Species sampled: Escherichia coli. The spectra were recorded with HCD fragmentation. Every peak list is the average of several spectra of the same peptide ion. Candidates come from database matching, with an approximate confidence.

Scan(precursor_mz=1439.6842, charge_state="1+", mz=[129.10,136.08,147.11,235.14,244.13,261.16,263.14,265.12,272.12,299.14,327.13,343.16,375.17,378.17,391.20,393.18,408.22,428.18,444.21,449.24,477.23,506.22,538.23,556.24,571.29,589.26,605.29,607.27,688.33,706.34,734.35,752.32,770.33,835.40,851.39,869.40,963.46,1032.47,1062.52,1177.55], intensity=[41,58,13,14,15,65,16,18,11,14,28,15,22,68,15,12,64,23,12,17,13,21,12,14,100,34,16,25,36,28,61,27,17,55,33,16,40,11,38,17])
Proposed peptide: YVDVGATYYFNK
Confidence: 99%
Other candidates: none found
PTMs: none; Elemental formula: C69H94N14O20; Calculated monoisotopic mass: 1438.6769 Da; Explained intensity: 81%; Cleavages seen: 9 of 11; Stretches of unproven order: Y1-V2, G5-A6
Peak assignments: y1-H2O = 129.10; immonium Y = 136.08; y1 = 147.11; a2 = 235.14; y2 = 261.16; b2 = 263.14; internal-TY = 265.12; internal-DVG = 272.12; internal-YY-CO = 299.14; internal-YY = 327.13; internal-DVGA = 343.16; b3 = 378.17; internal-GATY = 393.18; y3 = 408.22; internal-TYY = 428.18; a4 = 449.24; b4 = 477.23; y4 = 571.29; b6 = 605.29; b7-H2O = 688.33; b7 = 706.34; y5 = 734.35; y6 = 835.40; b8-H2O = 851.39; b8 = 869.40; y8 = 963.46; b9 = 1032.47; y9 = 1062.52; y10 = 1177.55